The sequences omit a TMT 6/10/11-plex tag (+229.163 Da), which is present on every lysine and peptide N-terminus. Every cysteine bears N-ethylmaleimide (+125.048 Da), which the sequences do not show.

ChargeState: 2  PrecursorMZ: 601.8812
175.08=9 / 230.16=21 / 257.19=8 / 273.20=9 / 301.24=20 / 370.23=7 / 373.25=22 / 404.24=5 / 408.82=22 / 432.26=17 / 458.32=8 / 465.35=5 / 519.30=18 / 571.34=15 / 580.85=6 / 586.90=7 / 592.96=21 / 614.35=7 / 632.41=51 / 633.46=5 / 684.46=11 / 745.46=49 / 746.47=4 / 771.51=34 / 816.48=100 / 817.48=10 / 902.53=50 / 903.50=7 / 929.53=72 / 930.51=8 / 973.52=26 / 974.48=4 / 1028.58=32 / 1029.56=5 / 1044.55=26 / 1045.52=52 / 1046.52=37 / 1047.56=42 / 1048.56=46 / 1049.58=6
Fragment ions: 175.08 y1 +R, 458.32 y4 +ALV, 571.34 y5 +I, 684.46 y6 +I, 771.51 y7 +S, 902.53 y8 +M, 301.24 b1 +A, 432.26 b2 +M, 519.30 b3 +S, 632.41 b4 +I, 745.46 b5 +I, 816.48 b6 +A, 929.53 b7 +L, 1028.58 b8 +V, 257.19 y2-NH3, 370.23 y3-NH3, 614.35 b4-H2O, 273.20 a1, 404.24 a2, 592.96 p-H2O^2, 633.46 b4+i, 746.47 b5+i, 817.48 b6+i, 903.50 y8+i, 930.51 b7+i, 1029.56 b8+i
Top candidate: AMSIIALVR (0.99)
Modifications: only the fixed ones; Formula: C51[13C]4H100N13[15N]O13S; Calculated mass: 1201.7420 Da; Error: +4.9 ppm; Explained intensity: 65%; Protein match: Transmembrane protein 135 (Tmem135, Q9CYV5); Taxon: Mus musculus; Observed mass: 1201.748 Da; Residues the ladder does not order: none

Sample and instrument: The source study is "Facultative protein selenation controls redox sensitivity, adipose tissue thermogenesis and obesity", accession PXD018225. Derived from Mus musculus. Cleaved with trypsin. Mass spectrometer: LTQ Orbitrap Velos. Fragmentation method: CID. Fragments were measured at unit resolution, so match them within 0.5 m/z.